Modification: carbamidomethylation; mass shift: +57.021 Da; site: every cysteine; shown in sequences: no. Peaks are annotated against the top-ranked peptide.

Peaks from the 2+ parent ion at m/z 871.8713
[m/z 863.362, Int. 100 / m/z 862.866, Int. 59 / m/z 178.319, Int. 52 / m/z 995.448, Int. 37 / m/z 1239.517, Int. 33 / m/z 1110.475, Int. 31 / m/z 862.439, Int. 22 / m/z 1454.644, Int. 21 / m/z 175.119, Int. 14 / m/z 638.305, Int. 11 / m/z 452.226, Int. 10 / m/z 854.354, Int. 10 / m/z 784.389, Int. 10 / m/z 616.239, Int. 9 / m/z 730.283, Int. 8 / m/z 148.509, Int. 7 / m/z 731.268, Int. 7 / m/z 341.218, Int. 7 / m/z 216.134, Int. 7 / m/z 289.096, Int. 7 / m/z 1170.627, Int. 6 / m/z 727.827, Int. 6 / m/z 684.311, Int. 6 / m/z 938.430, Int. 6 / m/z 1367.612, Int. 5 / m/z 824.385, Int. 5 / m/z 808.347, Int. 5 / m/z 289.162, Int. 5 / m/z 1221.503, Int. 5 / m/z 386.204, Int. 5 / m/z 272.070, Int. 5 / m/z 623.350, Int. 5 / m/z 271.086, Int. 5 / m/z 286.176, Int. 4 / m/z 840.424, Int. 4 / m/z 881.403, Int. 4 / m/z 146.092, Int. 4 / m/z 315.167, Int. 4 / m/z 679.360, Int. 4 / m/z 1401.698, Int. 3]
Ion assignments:
| m/z | ion |
|---|---|
| 175.119 | y1 |
| 289.162 | y2 |
| 452.226 | y3 |
| 638.305 | y4 |
| 824.385 | y5 |
| 881.403 | y6 |
| 938.430 | y7 |
| 995.448 | y8 |
| 1110.475 | y9 |
| 1239.517 | y10 |
| 1367.612 | y11 |
| 684.311 | y11(2+) |
| 1454.644 | y12 |
| 727.827 | y12(2+) |
| 289.096 | b2 |
| 1221.503 | y10-H2O |
| 271.086 | b2-H2O |
| 272.070 | b2-NH3 |
| 616.239 | b5-NH3 |
| 730.283 | b6-H2O |
| 731.268 | b6-NH3 |
| 862.866 | p-H2O(2+) |
| 863.362 | p-NH3(2+) |
| 216.134 | SK internal |
Plausible peptides:
  QCSKEDGGGWWYNR (prob. 99%)
Formula: C75H103N23O24S
Theoretical neutral mass: 1741.7267 Da
Precursor error: +0.8 ppm
Cleavages seen: 12 of 13
Species: Homo sapiens
Stretches of unproven order: Q1-C2

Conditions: The sample was obtained from Homo sapiens. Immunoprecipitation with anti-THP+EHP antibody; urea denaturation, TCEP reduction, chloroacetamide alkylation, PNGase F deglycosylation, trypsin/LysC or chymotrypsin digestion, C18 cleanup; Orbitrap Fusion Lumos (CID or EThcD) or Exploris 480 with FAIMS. The sample: method: Orbitrap Fusion Lumos, trypsin digest, EThcD. Digestion protease: trypsin. Peptide fragmentation: HCD.